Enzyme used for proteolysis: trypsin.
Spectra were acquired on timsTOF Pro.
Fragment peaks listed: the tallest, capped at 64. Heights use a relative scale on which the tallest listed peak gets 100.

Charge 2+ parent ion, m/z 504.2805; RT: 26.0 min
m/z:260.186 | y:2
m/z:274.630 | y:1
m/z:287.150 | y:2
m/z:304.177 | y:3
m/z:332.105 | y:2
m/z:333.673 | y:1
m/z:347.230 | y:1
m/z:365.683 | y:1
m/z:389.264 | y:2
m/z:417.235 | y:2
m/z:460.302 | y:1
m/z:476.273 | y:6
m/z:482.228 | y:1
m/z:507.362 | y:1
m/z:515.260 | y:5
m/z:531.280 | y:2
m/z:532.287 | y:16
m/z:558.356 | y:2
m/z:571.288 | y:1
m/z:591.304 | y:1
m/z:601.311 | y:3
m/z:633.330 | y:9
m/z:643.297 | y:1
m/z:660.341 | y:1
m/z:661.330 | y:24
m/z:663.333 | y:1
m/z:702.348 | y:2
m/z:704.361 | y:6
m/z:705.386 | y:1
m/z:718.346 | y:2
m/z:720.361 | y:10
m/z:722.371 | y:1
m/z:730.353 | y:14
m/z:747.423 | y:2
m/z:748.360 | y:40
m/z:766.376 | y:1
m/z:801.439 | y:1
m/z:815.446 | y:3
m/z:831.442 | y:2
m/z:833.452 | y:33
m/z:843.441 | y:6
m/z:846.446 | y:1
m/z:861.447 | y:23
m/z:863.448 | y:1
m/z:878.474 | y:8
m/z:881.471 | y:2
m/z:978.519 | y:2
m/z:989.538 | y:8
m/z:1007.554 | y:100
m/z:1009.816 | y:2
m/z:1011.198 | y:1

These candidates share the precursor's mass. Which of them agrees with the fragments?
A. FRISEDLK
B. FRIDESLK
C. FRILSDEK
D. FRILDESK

B, i.e. FRIDESLK.

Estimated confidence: near certain
Fragment assignments: 287.150 is b2-NH3; 304.177 is b2; 347.230 is y3; 365.683 is b6-H2O²⁺; 389.264 is a3; 476.273 is y4; 515.260 is b4-NH3; 532.287 is b4; 591.304 is y5; 661.330 is b5; 730.353 is b6-H2O; 748.360 is b6; 833.452 is a7; 843.441 is b7-H2O; 861.447 is b7; 1007.554 is prec